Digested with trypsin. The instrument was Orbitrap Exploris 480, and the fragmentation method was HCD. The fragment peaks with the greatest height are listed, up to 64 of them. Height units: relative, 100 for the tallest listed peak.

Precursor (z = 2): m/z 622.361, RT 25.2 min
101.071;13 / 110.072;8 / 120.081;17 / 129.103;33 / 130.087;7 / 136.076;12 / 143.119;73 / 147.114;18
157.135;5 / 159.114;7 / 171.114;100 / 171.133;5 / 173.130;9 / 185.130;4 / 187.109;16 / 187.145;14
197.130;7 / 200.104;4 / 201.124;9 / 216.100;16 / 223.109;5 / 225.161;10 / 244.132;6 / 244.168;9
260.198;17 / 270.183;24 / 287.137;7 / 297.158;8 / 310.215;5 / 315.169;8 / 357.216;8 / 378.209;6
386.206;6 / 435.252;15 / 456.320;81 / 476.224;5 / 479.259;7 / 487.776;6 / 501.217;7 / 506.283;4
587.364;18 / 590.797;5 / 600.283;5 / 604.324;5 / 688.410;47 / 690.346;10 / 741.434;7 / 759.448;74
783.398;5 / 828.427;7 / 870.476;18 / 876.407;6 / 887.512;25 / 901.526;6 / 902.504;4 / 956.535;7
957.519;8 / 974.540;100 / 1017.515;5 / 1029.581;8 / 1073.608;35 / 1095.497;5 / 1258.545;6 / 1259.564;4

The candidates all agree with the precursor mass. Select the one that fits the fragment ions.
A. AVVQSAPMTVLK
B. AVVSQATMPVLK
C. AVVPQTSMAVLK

Option B. b and y ion matches: 9 for A, 13 for B and 7 for C.

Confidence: 0.99
Annotation: 101.071 imm(Q); 129.103 y1-H2O; 130.087 y1-NH3; 143.119 a2; 147.114 y1; 159.114 internal VS-CO; 171.114 b2; 187.109 internal VS; 197.130 internal PV; 200.104 internal QA; 216.100 internal SQ; 260.198 y2; 270.183 b3; 287.137 internal SQA; 297.158 internal VSQ-H2O; 310.215 internal PVL; 315.169 internal VSQ; 357.216 b4; 386.206 internal VSQA; 435.252 y8-H2O(2+); 456.320 y4; 479.259 y9-NH3(2+); 487.776 y9(2+); 587.364 y5; 688.410 y6; 741.434 y7-H2O; 759.448 y7; 870.476 y8-NH3; 887.512 y8; 956.535 y9-H2O; 957.519 y9-NH3; 974.540 y9; 1073.608 y10